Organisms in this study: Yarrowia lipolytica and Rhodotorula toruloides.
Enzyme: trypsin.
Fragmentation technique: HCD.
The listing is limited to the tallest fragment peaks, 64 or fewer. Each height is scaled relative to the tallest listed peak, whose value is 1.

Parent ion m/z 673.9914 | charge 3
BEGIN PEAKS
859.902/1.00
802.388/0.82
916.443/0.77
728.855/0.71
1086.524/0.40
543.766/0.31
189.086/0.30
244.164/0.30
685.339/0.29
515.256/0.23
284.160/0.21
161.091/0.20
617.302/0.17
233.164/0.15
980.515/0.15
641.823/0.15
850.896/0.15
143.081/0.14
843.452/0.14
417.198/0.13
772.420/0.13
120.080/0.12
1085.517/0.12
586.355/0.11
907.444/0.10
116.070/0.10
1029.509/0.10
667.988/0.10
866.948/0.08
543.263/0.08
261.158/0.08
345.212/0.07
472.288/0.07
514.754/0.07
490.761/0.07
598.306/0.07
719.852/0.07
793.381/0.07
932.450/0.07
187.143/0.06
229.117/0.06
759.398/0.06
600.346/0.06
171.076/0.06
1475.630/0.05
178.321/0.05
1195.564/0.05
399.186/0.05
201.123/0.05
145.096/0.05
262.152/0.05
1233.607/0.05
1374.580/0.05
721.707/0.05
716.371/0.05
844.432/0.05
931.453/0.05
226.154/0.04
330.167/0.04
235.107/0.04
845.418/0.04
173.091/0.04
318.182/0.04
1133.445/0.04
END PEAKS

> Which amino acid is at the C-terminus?
It is lysine (K).

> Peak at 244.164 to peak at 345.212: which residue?
The spacing comes out at 101.048. That corresponds to threonine (T), residue mass 101.048.

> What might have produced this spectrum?
1. STLDFSSSSQHAADAGLTPK, probability 99%

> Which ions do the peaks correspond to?
F immonium 120.080
int AA 143.081
a2 161.091
b2-H2O 171.076
b2 189.086
int LD-CO 201.123
y2-H2O 226.154
int LD 229.117
int FS 235.107
y2 244.164
b3-H2O 284.160
int TLD 330.167
y3 345.212
b4-H2O 399.186
b4 417.198
y10^2 490.761
y6 586.355
y12^2 598.306
y13^2 641.823
precursor-H2O^3 667.988
y14^2 685.339
y15-H2O^2 719.852
y15^2 728.855
y8 772.420
y16-H2O^2 793.381
y16^2 802.388
y9 843.452
y17-H2O^2 850.896
y17^2 859.902
y18-H2O^2 907.444
y18^2 916.443
y10 980.515

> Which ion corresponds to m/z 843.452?
Peak at m/z 843.452, assigned y9: the last 9 residues (AADAGLTPK), charge 1+.